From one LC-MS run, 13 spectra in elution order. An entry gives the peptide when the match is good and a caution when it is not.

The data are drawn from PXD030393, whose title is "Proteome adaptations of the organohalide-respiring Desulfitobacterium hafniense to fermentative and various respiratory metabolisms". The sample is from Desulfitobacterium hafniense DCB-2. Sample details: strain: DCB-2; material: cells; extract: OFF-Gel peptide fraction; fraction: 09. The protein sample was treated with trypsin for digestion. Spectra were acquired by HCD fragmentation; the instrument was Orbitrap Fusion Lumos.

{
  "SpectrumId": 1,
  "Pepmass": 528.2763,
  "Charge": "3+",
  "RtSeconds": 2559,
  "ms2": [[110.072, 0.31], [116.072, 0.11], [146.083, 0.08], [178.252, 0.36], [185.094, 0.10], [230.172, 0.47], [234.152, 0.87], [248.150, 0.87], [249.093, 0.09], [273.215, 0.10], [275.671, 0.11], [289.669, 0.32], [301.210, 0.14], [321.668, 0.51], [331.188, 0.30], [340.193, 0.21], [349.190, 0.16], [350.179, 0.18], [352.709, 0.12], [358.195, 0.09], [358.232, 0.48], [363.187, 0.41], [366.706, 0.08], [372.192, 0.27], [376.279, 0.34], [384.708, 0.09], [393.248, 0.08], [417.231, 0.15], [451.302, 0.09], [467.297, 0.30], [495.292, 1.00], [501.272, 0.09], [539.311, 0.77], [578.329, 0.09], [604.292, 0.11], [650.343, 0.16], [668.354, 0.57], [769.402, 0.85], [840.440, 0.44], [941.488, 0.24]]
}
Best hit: (+229.16)-AGHM(+15.99)TATEM(+31.99)K(+229.16), 0.90
PTMs: a TMT 6/10/11-plex tag on the N-terminus, oxidation on M4, dioxidation on M9 and a TMT 6/10/11-plex tag on K10
Share of listed intensity explained: 70%
Bonds covered: 9 of 9
Species: Desulfitobacterium hafniense
Observed mass: 1581.807 Da
Assigned peaks: 110.072 imm(H); 230.172 intact tag; 248.150 b3++; 249.093 internal-M(+15.99)T; 273.215 a1; 301.210 b1; 321.668 b4++; 358.232 b2; 363.187 b5-H2O++; 372.192 b5++; 376.279 y1; 467.297 a3; 495.292 b3; 539.311 y2; 578.329 b4-CH4SO; 604.292 y8-H2O++; 650.343 y3-H2O; 668.354 y3; 769.402 y4; 840.440 y5; 941.488 y6

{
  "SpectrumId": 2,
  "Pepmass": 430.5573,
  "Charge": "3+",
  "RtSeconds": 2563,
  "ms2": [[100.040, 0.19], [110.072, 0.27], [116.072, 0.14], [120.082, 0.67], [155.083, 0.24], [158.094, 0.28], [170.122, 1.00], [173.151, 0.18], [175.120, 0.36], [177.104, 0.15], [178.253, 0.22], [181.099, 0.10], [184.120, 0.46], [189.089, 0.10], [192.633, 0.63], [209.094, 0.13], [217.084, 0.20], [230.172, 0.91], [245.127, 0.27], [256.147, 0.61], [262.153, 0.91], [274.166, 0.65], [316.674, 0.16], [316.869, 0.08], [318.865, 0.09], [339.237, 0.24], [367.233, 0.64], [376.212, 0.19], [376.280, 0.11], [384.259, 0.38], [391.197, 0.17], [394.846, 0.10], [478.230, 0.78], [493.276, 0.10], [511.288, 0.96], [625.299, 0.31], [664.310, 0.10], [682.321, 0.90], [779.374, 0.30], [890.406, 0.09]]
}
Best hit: none found
Observed mass: 1288.650 Da

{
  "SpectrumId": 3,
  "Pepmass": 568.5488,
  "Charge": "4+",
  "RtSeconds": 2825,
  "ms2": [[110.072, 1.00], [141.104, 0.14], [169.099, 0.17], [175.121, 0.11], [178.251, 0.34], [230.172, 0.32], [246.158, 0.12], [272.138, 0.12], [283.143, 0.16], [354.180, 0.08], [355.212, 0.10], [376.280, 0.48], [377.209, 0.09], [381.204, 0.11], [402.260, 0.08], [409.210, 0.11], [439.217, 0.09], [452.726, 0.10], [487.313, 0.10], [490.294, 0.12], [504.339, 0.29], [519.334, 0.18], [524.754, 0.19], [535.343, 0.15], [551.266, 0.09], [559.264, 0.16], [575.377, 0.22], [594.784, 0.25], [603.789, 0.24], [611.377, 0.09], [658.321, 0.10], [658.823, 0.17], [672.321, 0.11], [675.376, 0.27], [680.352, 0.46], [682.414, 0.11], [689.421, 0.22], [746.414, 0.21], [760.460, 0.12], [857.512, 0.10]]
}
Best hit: unassigned
Observed mass: 2270.166 Da

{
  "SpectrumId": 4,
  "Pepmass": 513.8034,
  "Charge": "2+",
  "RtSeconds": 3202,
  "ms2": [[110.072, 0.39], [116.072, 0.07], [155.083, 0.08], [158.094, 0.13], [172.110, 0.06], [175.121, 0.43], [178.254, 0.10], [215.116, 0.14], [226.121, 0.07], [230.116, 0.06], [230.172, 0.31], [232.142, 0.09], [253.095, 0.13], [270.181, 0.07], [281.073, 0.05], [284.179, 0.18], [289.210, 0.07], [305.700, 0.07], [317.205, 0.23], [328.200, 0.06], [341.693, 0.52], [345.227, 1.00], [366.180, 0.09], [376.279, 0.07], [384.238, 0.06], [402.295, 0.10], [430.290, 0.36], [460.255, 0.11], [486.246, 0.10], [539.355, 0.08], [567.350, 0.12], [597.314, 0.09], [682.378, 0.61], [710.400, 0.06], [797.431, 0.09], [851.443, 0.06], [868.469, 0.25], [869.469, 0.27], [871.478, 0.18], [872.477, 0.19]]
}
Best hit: (+229.16)-SLHDIGR, 0.99
PTMs: a TMT 6/10/11-plex tag on the N-terminus
Share of listed intensity explained: 71%
Bonds covered: 6 of 6
Species: Desulfitobacterium hafniense
Observed mass: 1025.592 Da
Assigned peaks: 110.072 imm(H); 158.094 y1-NH3; 175.121 y1; 215.116 y2-NH3; 230.172 intact tag; 232.142 y2; 253.095 internal-HD; 289.210 a1; 317.205 b1; 328.200 y3-NH3; 341.693 b4++; 345.227 y3; 366.180 internal-LHD; 402.295 a2; 430.290 b2; 460.255 y4; 539.355 a3; 567.350 b3; 597.314 y5; 682.378 b4; 710.400 y6

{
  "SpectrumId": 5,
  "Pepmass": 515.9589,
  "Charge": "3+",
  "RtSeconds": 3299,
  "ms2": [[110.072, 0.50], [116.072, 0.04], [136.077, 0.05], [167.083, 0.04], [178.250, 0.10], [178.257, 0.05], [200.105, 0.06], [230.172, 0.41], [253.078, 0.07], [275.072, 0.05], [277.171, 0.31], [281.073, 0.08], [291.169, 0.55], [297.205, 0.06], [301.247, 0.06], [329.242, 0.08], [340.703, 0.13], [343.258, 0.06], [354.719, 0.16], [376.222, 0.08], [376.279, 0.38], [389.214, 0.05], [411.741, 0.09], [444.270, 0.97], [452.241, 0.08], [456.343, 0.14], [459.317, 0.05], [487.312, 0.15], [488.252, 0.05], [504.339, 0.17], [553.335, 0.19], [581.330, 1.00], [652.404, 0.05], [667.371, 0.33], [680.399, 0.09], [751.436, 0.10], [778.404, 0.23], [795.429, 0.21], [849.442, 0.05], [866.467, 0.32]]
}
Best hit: (+229.16)-VDHVAQM(+31.99)QK(+229.16), 0.90
PTMs: a TMT 6/10/11-plex tag on the N-terminus, dioxidation on M7 and a TMT 6/10/11-plex tag on K9
Share of listed intensity explained: 80%
Bonds covered: 8 of 8
Species: Desulfitobacterium hafniense
Observed mass: 1544.855 Da
Assigned peaks: 110.072 imm(H); 200.105 internal-AQ; 230.172 intact tag; 291.169 b3++; 301.247 a1; 329.242 b1; 340.703 b4++; 376.222 b5++; 376.279 y1; 444.270 b2; 487.312 y2-NH3; 504.339 y2; 553.335 a3; 581.330 b3; 652.404 a4; 667.371 y3; 680.399 b4; 751.436 b5; 778.404 y4-NH3; 795.429 y4; 849.442 y5-NH3; 866.467 y5

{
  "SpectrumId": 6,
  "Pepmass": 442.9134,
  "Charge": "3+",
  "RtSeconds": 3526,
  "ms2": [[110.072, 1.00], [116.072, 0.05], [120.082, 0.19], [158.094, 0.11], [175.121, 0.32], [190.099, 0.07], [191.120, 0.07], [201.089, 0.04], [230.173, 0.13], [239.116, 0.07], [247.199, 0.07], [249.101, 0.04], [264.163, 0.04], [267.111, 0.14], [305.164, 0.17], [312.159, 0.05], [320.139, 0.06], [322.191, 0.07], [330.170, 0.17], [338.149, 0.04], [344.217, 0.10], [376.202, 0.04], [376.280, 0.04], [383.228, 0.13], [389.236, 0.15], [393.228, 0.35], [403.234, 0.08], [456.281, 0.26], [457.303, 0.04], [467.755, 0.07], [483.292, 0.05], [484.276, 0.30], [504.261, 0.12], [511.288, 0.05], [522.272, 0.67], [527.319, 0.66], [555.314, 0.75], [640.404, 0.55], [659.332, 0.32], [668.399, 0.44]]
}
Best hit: (+229.16)-H(+15.99)TALHEAFR, 0.90
PTMs: a TMT 6/10/11-plex tag on the N-terminus and oxidation on H1
Share of listed intensity explained: 90%
Bonds covered: 8 of 8
Species: Desulfitobacterium hafniense
Observed mass: 1325.718 Da
Assigned peaks: 110.072 imm(H); 120.082 imm(F); 158.094 y1-NH3; 175.121 y1; 201.089 internal-EA; 230.173 intact tag; 239.116 internal-HE-CO; 249.101 internal-HE-H2O; 267.111 internal-HE; 305.164 y2-NH3; 320.139 internal-HEA-H2O; 322.191 y2; 330.170 y5++; 338.149 internal-HEA; 376.202 y3-NH3; 383.228 b1; 393.228 y3; 403.234 b5++; 456.281 a2; 467.755 b6++; 484.276 b2; 504.261 y4-H2O; 522.272 y4; 527.319 a3; 555.314 b3; 640.404 a4; 659.332 y5; 668.399 b4

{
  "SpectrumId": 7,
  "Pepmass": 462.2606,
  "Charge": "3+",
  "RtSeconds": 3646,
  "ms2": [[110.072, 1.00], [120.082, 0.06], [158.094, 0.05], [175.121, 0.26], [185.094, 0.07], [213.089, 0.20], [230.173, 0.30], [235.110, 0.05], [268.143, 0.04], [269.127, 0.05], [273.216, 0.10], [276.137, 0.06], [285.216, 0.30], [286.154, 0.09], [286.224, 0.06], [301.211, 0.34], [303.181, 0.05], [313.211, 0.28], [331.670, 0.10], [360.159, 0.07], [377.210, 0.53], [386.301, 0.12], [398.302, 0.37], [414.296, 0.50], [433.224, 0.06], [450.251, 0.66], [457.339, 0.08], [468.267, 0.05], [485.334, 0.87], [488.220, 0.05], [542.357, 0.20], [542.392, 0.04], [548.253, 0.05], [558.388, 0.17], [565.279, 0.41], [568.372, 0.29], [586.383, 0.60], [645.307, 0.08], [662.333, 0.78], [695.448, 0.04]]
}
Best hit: (+229.16)-AIATHPDFQR, 0.99
PTMs: a TMT 6/10/11-plex tag on the N-terminus
Share of listed intensity explained: 79%
Bonds covered: 9 of 9
Species: Desulfitobacterium hafniense
Observed mass: 1383.760 Da
Assigned peaks: 110.072 imm(H); 120.082 imm(F); 158.094 y1-NH3; 175.121 y1; 185.094 internal-PD-CO; 213.089 internal-PD; 230.173 intact tag; 273.216 a1; 276.137 internal-FQ; 286.154 y2-NH3; 301.211 b1; 303.181 y2; 331.670 y5++; 360.159 internal-PDF; 386.301 a2; 414.296 b2; 433.224 y3-NH3; 450.251 y3; 457.339 a3; 468.267 b7++; 485.334 b3; 488.220 internal-PDFQ; 548.253 y4-NH3; 558.388 a4; 565.279 y4; 568.372 b4-H2O; 586.383 b4; 645.307 y5-NH3; 662.333 y5

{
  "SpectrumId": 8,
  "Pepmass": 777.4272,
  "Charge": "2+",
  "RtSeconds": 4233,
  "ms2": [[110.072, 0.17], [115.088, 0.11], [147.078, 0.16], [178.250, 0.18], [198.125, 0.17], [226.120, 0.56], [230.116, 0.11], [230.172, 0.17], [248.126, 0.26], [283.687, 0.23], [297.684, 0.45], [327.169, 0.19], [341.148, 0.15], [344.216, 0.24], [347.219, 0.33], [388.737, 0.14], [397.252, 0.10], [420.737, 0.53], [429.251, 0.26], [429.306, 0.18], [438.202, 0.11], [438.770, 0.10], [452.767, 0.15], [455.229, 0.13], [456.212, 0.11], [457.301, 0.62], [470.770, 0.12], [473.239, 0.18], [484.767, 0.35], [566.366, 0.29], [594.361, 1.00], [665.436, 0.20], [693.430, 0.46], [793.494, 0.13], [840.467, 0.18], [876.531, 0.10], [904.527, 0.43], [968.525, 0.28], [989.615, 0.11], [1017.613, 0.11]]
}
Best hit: (+229.16)-NLHVM(+15.99)QLPQTQ, 0.99
PTMs: a TMT 6/10/11-plex tag on the N-terminus and oxidation on M5
Share of listed intensity explained: 72%
Bonds covered: 9 of 10
Species: Desulfitobacterium hafniense
Observed mass: 1552.840 Da
Assigned peaks: 110.072 imm(H); 147.078 y1; 198.125 internal-PQ-CO; 226.120 internal-PQ; 230.116 y2-H2O; 230.172 intact tag; 248.126 y2; 327.169 internal-PQT; 344.216 b1; 420.737 b5++; 429.306 a2; 455.229 y4-H2O; 456.212 y4-NH3; 457.301 b2; 473.239 y4; 484.767 b6++; 566.366 a3; 594.361 b3; 665.436 a4; 693.430 b4; 840.467 b5; 904.527 b6-CH4SO; 968.525 b6; 1017.613 b7-CH4SO

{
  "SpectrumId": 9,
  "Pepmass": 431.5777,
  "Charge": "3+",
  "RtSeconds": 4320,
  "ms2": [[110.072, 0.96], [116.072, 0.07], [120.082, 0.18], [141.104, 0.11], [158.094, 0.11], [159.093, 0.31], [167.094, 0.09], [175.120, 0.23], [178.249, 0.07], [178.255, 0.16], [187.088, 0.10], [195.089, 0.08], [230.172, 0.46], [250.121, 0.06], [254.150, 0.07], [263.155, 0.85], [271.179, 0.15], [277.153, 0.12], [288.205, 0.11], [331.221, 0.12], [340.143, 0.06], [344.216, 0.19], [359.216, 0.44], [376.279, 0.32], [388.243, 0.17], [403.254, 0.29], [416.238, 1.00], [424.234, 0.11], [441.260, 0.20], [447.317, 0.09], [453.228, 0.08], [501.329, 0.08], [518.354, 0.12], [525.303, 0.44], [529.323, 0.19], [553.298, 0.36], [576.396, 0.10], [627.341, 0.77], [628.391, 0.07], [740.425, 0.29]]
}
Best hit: (+229.16)-EGHLWH(+15.99)LR, 0.75
Observed mass: 1291.711 Da
Assigned peaks: 110.072 imm(H); 158.094 y1-NH3; 159.093 imm(W); 167.094 internal-GH-CO; 175.120 y1; 195.089 internal-GH; 230.172 intact tag; 271.179 y2-NH3; 277.153 b3++; 288.205 y2; 331.221 a1; 340.143 internal-WH(+15.99); 359.216 b1; 388.243 a2; 416.238 b2; 424.234 y3-NH3; 441.260 y3; 453.228 internal-LWH(+15.99); 525.303 a3; 553.298 b3; 627.341 y4; 740.425 y5

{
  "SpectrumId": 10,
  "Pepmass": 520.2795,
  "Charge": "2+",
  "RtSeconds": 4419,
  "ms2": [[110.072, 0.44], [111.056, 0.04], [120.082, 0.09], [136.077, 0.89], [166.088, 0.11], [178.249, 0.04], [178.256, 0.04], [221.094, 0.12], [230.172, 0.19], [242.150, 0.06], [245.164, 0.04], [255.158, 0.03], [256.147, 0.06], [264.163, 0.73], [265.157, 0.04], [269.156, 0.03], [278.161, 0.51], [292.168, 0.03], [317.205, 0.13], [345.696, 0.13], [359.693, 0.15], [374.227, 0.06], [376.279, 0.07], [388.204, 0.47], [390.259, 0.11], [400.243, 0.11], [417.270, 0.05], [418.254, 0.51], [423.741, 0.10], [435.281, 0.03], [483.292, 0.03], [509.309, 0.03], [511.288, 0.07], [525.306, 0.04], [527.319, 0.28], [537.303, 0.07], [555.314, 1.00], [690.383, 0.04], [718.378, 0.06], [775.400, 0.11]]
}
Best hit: (+229.16)-STHYGVF, 0.99
PTMs: a TMT 6/10/11-plex tag on the N-terminus
Share of listed intensity explained: 69%
Bonds covered: 6 of 6
Species: Desulfitobacterium hafniense
Observed mass: 1038.544 Da
Assigned peaks: 110.072 imm(H); 120.082 imm(F); 136.077 imm(Y); 166.088 y1; 221.094 internal-YG; 230.172 intact tag; 265.157 y2; 317.205 b1; 359.693 b4++; 388.204 b5++; 390.259 a2; 400.243 b2-H2O; 418.254 b2; 527.319 a3; 537.303 b3-H2O; 555.314 b3; 690.383 a4; 718.378 b4; 775.400 b5

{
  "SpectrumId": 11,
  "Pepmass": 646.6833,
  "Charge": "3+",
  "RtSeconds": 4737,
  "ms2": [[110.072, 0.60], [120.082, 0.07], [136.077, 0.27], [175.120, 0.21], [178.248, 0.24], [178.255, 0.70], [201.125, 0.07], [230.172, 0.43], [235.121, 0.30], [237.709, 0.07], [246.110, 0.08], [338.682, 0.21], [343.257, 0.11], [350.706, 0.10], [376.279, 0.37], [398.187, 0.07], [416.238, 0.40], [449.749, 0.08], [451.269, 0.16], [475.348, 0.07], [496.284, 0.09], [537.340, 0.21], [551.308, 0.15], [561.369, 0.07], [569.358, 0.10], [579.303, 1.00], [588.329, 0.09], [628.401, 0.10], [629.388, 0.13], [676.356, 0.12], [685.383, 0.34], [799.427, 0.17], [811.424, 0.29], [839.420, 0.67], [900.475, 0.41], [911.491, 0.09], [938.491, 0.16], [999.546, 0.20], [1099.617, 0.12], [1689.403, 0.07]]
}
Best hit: (+229.16)-GEYPYVVTNPHYLR as its M+1 isotope, 0.99
PTMs: a TMT 6/10/11-plex tag on the N-terminus
Share of listed intensity explained: 66%
Bonds covered: 11 of 13
Species: Desulfitobacterium hafniense
Observed mass: 1937.028 Da (M+1 peak)
Assigned peaks: 110.072 imm(H); 136.077 imm(Y); 175.120 y1; 201.125 internal-VT; 230.172 intact tag; 235.121 internal-PH; 398.187 internal-PHY; 416.238 b2; 451.269 y3; 551.308 a3; 579.303 b3; 588.329 y4; 676.356 b4; 685.383 y5; 799.427 y6; 811.424 a5; 839.420 b5; 900.475 y7; 938.491 b6; 999.546 y8

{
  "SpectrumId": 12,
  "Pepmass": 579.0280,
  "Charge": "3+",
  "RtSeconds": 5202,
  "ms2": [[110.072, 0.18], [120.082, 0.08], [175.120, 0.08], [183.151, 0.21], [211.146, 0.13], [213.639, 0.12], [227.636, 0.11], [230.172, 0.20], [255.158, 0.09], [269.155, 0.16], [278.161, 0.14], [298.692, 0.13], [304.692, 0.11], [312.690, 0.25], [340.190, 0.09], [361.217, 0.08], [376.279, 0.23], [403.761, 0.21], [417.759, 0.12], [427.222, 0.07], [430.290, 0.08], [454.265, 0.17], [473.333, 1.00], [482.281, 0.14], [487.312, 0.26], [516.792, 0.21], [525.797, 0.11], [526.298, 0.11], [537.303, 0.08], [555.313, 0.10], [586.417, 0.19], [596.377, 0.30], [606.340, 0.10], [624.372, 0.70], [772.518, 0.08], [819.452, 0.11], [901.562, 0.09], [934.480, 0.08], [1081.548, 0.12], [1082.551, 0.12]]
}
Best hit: (+229.16)-LSGHPLESVLPK(+229.16), 0.99
PTMs: a TMT 6/10/11-plex tag on the N-terminus and a TMT 6/10/11-plex tag on K12
Share of listed intensity explained: 70%
Bonds covered: 10 of 11
Species: Desulfitobacterium hafniense
Observed mass: 1734.062 Da
Assigned peaks: 110.072 imm(H); 183.151 internal-PL-CO; 211.146 internal-PL; 230.172 intact tag; 312.690 b4++; 340.190 internal-PLE; 361.217 b5++; 376.279 y1; 417.759 b6++; 427.222 internal-PLES; 430.290 b2; 473.333 y2; 482.281 b7++; 487.312 b3; 516.792 b8-H2O++; 525.797 b8++; 526.298 b8++ iso1; 586.417 y3; 596.377 a4; 624.372 b4; 772.518 y5; 901.562 y6

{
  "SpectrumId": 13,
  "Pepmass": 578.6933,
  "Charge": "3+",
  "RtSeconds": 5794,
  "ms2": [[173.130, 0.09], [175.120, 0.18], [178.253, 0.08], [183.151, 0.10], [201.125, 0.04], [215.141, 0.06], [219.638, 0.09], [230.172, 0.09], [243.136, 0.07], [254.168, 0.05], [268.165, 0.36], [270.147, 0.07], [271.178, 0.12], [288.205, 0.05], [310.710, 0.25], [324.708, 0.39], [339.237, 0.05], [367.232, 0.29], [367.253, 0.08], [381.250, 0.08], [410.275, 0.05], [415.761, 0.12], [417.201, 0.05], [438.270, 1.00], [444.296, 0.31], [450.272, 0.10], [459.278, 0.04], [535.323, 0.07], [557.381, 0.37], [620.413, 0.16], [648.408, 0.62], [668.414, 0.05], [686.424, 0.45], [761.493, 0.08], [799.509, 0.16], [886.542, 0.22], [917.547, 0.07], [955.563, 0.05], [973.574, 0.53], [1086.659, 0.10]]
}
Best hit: (+229.16)-HAPLISSIEIGVIR, 0.99
PTMs: a TMT 6/10/11-plex tag on the N-terminus
Share of listed intensity explained: 90%
Bonds covered: 12 of 13
Species: Desulfitobacterium hafniense
Observed mass: 1733.058 Da
Assigned peaks: 173.130 internal-IS-CO; 175.120 y1; 201.125 internal-IS; 215.141 internal-IE-CO; 219.638 b2++; 230.172 intact tag; 243.136 internal-IE; 268.165 b3++; 271.178 y2-NH3; 288.205 y2; 324.708 b4++; 339.237 a1; 367.232 b1; 381.250 b5++; 410.275 a2; 415.761 b6-H2O++; 417.201 internal-SSIE; 438.270 b2; 444.296 y4; 459.278 b7-H2O++; 535.323 b3; 557.381 y5; 620.413 a4; 648.408 b4; 668.414 y6-H2O; 686.424 y6; 761.493 b5; 799.509 y7; 886.542 y8; 917.547 b7-H2O; 955.563 y9-H2O; 973.574 y9; 1086.659 y10